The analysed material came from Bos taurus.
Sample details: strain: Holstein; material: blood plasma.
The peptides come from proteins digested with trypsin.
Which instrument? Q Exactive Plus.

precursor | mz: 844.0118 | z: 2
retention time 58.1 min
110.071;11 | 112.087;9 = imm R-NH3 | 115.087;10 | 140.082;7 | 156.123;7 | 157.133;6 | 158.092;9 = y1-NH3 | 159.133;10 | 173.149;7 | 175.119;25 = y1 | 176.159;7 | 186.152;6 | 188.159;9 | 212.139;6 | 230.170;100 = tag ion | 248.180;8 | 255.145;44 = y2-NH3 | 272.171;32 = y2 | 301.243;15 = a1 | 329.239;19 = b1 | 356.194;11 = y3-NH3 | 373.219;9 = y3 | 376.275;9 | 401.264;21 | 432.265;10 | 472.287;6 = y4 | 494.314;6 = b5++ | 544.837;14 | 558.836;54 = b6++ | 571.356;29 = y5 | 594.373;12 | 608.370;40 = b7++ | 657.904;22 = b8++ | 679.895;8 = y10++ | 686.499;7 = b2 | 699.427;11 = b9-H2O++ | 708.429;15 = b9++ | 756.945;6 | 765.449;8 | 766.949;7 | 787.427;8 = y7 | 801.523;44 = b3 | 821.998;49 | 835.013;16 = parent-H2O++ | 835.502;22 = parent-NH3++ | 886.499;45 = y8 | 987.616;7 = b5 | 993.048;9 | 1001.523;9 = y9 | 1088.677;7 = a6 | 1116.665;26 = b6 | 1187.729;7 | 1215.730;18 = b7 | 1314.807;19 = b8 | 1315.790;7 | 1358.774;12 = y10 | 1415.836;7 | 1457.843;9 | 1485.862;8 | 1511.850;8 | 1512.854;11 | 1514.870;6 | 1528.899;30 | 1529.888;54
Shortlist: {"[TMT6plex]-VK[TMT6plex]DVSEVVTPR": 0.99}
PTMs: a TMT 6/10/11-plex tag on the N-terminus and a TMT 6/10/11-plex tag on K2
Molecular formula: C69[13C]8H133N17[15N]2O22
Explained intensity: 65%
Bond coverage: 10 of 10
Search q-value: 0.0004
From protein: Complement factor B (CFB, P81187)
Residues: 669-679
Organism: Bos taurus
Precursor neutral mass: 1686.009 Da
Residues the ladder does not order: none